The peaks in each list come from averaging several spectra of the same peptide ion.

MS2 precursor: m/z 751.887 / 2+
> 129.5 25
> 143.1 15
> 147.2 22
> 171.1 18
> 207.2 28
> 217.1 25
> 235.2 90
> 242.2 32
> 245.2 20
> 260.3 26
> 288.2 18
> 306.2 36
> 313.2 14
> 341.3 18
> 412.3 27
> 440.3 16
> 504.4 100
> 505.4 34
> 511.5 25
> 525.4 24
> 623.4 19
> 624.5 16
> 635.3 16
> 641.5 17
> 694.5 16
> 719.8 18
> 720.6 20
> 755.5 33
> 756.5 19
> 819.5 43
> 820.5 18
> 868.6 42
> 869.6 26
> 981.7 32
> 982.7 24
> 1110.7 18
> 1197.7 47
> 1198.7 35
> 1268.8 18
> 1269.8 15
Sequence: M(ox)SASELLNHPFLK
Confidence: firm
Next best: n/a
PTMs: oxidation on M1 | Elemental formula: C67H107N17O20S | Intensity explained: 70% | Cleavages seen: 10 of 12 | Order taken from the database: M1-S2, P10-F11
Peak annotations: 147.2 y(1), 207.2 a(2), 217.1 b(2)-18, 235.2 b(2), 242.2 y(2)-18, 260.3 y(2), 288.2 b(3)-18, 306.2 b(3), 504.4 y(4), 505.4 y(4)+i, 623.4 y(5)-18, 635.3 b(6), 641.5 y(5), 755.5 y(6), 756.5 y(6)+i, 868.6 y(7), 869.6 y(7)+i, 981.7 y(8), 982.7 y(8)+i, 1110.7 y(9), 1197.7 y(10), 1198.7 y(10)+i, 1268.8 y(11), 1269.8 y(11)+i

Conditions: Sample species: Zea mays. MS/MS fragmentation: HCD. The fragment scans are low resolution (about ±0.5 m/z).